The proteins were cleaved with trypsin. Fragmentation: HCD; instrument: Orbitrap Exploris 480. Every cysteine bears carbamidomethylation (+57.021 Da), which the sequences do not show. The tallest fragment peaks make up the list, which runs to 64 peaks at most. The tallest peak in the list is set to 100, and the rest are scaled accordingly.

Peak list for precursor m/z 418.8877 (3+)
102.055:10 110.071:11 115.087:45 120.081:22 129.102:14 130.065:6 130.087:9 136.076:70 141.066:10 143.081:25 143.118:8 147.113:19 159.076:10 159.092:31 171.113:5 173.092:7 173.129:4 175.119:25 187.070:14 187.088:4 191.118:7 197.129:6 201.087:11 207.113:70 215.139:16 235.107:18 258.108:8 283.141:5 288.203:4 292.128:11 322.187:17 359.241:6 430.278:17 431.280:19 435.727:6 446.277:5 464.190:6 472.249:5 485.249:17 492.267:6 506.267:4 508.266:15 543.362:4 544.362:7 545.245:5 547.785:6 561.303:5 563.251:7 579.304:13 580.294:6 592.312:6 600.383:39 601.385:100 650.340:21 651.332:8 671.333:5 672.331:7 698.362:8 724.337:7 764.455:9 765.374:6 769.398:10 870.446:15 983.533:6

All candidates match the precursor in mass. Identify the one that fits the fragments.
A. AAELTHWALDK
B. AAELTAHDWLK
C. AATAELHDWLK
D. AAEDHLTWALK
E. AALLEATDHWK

B, i.e. AAELTAHDWLK.

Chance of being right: 99%
Fragment matches: 102.055: imm. E, 110.071: imm. H, 115.087: a2+, 129.102: y1-H2O+, 130.087: y1-NH3+, 143.081: b2+, 147.113: y1+, 159.092: imm. W, 435.727: y7++, 446.277: y3+, 492.267: y8++, 547.785: y9-H2O++, 561.303: y4+, 592.312: y10++, 698.362: y5+, 769.398: y6+, 870.446: y7+, 983.533: y8+